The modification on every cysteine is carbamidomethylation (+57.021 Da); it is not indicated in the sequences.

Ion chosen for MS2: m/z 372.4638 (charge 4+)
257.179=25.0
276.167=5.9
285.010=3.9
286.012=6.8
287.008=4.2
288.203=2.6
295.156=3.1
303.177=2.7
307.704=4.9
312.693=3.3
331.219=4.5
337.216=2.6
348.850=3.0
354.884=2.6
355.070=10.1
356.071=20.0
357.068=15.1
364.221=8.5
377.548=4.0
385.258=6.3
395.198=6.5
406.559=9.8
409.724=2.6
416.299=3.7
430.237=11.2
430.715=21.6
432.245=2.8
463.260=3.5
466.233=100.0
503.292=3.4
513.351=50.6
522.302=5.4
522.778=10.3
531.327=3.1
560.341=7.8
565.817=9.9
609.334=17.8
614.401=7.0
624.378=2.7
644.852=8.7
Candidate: VVASSGKRPTVETR (90%)
PTMs: none
Molecular formula: C62H111N21O21
Calculated mass: 1485.8263 Da
Error: -0.2 ppm
Matched intensity: 18%
Bond coverage: 6 of 13
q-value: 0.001
Source protein: AMP-dependent synthetase (BHS09_07550, A0AAE6KR34)
Neutral mass: 1485.826 Da
Order not shown by the fragments: G6-E12, T13-R14
Peak identities: 276.17 is y(2), 522.30 is y(9)++, 565.82 is y(10)++, 377.55 is y(10)+++, 609.33 is y(11)++, 406.56 is y(11)+++, 644.85 is y(12)++, 430.24 is y(12)+++, 463.26 is y(13)+++

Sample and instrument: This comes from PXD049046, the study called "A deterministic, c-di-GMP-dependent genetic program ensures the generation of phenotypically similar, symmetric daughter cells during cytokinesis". Sample from Myxococcus xanthus. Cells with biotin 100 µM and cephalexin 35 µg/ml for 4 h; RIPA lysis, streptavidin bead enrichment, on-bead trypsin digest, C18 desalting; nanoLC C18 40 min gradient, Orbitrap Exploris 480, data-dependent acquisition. The sample: material: cells; treatment: biotin 100 µM and cephalexin 35 µg/ml; time: 4 h; medium: 1% CTT liquid medium; extract: streptavidin enrichment of biotinylated proteins, on-bead tryptic digest. Proteins were subjected to digestion with trypsin. Note that the data were acquired on Orbitrap Exploris 480 with HCD fragmentation.